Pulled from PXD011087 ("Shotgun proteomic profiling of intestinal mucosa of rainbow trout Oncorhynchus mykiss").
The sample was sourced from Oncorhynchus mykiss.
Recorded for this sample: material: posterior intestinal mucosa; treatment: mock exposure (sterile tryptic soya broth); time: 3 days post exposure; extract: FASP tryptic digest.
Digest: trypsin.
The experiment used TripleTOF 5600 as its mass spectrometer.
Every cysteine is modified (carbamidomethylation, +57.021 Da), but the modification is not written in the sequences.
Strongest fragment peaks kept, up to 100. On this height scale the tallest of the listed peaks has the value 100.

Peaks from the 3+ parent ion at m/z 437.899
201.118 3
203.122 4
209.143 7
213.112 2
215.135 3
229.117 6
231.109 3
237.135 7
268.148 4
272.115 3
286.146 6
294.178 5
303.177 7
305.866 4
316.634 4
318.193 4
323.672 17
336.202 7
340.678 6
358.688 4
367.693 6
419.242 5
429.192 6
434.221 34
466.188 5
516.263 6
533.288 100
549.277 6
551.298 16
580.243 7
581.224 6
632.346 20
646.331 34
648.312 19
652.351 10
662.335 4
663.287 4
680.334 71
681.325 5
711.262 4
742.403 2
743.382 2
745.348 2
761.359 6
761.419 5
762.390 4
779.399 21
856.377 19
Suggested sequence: HVVTNEVVMQR
Estimated confidence: firm
Mods: none
Cleavages seen: 7 of 10
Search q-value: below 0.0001
Measured neutral mass: 1310.675 Da
Peak labels: y2 at 303.177, y3 at 434.221, y4 at 533.288, y5 at 632.346, b2 at 237.135, b3 at 336.202, b5 at 551.298, b6 at 680.334, b6++ at 340.678, b7 at 779.399, y2-NH3 at 286.146, y4-NH3 at 516.263, y6-H2O at 743.382, b3-H2O at 318.193, b4-H2O at 419.242, b6-H2O at 662.335, b7-NH3 at 762.390, a2 at 209.143, int EV at 229.117